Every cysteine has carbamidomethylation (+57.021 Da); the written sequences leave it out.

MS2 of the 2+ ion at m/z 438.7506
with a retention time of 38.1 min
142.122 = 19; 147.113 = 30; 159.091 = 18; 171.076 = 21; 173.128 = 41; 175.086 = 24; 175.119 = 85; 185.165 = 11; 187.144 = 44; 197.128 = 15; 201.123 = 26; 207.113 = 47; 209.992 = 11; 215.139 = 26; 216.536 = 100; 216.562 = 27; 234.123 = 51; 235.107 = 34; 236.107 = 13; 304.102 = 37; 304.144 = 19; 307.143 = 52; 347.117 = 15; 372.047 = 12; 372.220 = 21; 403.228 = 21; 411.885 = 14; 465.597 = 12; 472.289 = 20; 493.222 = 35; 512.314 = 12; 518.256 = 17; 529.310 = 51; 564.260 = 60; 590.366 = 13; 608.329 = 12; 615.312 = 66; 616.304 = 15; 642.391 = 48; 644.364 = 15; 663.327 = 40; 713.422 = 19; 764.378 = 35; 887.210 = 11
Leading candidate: YALGPSLR (prob. 0.99)
Chemical formula: C40H65N11O11
Calculated mass: 875.4865 Da
Error: +0.2 ppm
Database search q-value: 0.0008
Organism: Bos taurus
Observed mass: 875.487 Da
Peak labels:
- 175.12: y1
- 207.11: a2
- 235.11: b2
- 236.11: b2 M+1
- 472.29: y4
- 529.31: y5
- 642.39: y6
- 713.42: y7

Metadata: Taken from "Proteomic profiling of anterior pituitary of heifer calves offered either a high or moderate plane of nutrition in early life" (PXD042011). Sample species: Bos taurus. Recorded for this sample: material: anterior pituitary; time: 21 weeks of age. Cleaved with trypsin. Peptides were fragmented with HCD and the spectra were recorded on Q Exactive HF.